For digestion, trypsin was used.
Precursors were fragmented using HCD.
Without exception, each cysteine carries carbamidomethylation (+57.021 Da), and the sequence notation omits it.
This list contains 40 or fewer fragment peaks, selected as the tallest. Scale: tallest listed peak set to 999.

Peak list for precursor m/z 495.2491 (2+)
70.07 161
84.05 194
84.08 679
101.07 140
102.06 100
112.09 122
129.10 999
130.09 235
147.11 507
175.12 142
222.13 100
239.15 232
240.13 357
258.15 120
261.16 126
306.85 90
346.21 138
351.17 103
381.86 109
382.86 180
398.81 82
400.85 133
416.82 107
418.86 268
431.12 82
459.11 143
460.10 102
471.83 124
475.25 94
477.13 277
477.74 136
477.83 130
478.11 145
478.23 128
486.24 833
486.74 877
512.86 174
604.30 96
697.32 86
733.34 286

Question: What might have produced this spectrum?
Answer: QKEEEAQK
Estimated confidence: confident, 99%

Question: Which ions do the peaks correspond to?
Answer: {"147.11": "y1", "346.21": "y3", "475.25": "y4", "604.30": "y5", "733.34": "y6", "129.10": "y1-H2O", "130.09": "y1-NH3", "258.15": "y2-NH3", "239.15": "b2-H2O", "240.13": "b2-NH3", "697.32": "b6-H2O", "101.07": "a1", "486.24": "precursor-H2O²⁺", "486.74": "precursor-NH3²⁺", "84.05": "Imm-E-H2O", "84.08": "Imm-K-NH3", "102.06": "Imm-E"}